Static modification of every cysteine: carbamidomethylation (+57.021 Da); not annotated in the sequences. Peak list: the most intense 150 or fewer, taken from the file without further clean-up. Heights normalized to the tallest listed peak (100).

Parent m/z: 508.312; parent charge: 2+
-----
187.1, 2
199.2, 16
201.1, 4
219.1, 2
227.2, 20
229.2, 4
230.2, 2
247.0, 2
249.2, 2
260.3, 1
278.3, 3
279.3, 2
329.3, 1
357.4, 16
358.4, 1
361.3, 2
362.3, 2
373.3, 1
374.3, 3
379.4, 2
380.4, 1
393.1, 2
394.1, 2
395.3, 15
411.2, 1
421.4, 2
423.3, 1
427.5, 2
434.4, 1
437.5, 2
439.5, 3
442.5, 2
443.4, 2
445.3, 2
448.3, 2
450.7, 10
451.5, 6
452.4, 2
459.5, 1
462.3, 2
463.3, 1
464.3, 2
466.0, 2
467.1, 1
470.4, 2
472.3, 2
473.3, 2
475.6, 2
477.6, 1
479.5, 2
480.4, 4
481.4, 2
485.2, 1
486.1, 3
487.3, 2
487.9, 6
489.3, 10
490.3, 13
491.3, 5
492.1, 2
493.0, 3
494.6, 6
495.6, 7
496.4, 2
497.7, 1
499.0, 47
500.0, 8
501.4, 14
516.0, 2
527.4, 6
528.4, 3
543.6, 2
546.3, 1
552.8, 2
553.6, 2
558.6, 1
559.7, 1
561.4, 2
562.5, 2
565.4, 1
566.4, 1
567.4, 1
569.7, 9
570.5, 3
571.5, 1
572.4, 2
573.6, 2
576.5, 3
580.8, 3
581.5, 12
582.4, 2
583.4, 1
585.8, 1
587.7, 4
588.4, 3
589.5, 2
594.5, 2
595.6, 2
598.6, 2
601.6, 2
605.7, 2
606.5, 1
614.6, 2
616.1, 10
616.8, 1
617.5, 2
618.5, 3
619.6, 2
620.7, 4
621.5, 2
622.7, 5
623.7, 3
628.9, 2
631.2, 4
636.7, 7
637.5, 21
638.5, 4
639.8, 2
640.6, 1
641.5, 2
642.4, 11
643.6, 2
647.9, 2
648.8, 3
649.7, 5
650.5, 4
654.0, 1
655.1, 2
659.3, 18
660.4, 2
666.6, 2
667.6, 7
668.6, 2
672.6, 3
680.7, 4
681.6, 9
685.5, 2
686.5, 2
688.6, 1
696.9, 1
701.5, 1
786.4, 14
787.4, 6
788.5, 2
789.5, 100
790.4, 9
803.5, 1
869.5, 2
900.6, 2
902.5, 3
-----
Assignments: 789.5 = y7+, 499.0 = p-H2O++, 227.2 = b2+, 659.3 = b6+, 357.4 = y3+, 199.2 = a2+, 395.3 = y7++, 642.4 = y6+, 489.3 = b4+, 790.4 = y7+ 13C, 527.4 = y5+, 374.3 = b3+, 902.5 = y8+, 641.5 = b6-H2O+, 470.4 = y4+, 643.6 = y6+ 13C, 660.4 = b6+ 13C, 358.4 = y3+ 13C
Peptide: LLFDGIPLK
Reliability: 99%
Next best: none in contention
Modifications: none
Formula: C50H82N10O12
Calculated mass: 1014.6114 Da
Bond coverage: 6 of 8

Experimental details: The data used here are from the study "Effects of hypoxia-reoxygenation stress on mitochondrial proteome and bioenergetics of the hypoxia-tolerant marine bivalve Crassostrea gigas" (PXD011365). Sample organism: Magallana gigas. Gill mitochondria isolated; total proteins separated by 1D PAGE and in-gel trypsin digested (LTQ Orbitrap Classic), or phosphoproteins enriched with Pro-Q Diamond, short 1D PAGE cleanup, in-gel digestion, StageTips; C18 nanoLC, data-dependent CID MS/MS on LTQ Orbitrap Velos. Protease used: trypsin. Fragments were measured at unit resolution, so match them within 0.5 m/z.